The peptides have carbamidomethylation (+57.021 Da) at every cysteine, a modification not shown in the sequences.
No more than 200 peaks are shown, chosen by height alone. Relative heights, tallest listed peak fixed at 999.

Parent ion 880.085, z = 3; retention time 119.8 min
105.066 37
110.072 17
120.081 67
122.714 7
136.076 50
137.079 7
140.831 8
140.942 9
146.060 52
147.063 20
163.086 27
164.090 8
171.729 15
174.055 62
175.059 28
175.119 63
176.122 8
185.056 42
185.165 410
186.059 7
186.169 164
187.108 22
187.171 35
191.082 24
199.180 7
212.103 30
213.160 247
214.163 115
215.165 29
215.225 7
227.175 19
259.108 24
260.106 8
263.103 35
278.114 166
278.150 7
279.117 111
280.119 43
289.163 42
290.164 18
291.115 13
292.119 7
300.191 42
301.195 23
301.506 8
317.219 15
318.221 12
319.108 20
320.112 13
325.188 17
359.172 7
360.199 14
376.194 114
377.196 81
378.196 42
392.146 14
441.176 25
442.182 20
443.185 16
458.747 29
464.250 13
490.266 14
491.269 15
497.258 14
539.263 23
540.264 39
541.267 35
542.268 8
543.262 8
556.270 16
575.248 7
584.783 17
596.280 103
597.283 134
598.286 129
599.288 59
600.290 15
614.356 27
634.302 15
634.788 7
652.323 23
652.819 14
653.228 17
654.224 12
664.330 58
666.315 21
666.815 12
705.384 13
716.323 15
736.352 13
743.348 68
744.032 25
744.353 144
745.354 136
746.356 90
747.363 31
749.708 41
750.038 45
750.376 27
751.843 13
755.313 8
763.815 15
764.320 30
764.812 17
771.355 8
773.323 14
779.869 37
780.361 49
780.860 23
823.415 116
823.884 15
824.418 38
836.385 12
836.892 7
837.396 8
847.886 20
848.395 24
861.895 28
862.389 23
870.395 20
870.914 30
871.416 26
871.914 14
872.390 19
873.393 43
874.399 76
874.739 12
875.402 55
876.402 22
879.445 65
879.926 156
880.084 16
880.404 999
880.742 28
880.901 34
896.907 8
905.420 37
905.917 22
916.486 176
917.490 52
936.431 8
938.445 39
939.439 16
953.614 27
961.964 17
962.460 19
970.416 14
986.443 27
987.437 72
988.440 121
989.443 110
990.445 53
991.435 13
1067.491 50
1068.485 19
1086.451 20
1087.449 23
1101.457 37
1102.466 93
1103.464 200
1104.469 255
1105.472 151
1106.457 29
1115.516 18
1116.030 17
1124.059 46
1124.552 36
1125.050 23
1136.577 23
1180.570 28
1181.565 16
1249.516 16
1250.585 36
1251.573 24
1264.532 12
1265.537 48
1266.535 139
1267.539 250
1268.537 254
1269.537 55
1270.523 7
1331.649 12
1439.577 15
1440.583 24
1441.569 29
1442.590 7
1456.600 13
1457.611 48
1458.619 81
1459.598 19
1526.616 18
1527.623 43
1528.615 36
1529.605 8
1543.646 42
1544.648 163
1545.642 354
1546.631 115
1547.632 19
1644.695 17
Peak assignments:
175.12,y1 +R
705.38,y7
916.49,y9 +PN
458.75,y9²⁺
1136.58,y11 +GY
779.87,y15²⁺
905.42,y17²⁺ +HN
961.96,y18²⁺ +L
1124.06,y21²⁺ +PNL
749.71,y21³⁺
392.15,b3 +(ac)-SFD
716.32,b6 +PNL
1251.57,b11
751.84,b13²⁺ +HN
780.36,b14²⁺ +G
861.90,b15²⁺ +Y
896.91,y17-NH3²⁺
259.11,b2-H2O
771.36,b14-H2O²⁺
987.44,b18-NH3²⁺
874.40,p-NH3³⁺
880.08,p³⁺
110.07,imm H
120.08,imm F
136.08,imm Y
137.08,imm Y isotope
176.12,y1 isotope
750.04,y21³⁺ isotope
750.38,y21³⁺ 2nd isotope
780.86,b14²⁺ isotope
874.74,p-NH3³⁺ isotope
905.92,y17²⁺ isotope
917.49,y9 isotope
962.46,y18²⁺ isotope
1124.55,y21²⁺ isotope
1125.05,y21²⁺ 2nd isotope
Candidates, best first:
- (ac)-SFDPNLLHNNGHNGYPNGTSATLR: good, 90%
Matched intensity: 12%
Bonds covered: 10 of 23
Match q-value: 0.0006

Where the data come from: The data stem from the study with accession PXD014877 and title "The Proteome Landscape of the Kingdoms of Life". The sample: organism: Gallus gallus; fraction: high-pH fraction 7. Enzyme: trypsin. The fragmentation method was HCD, and the measurements were made on Q Exactive.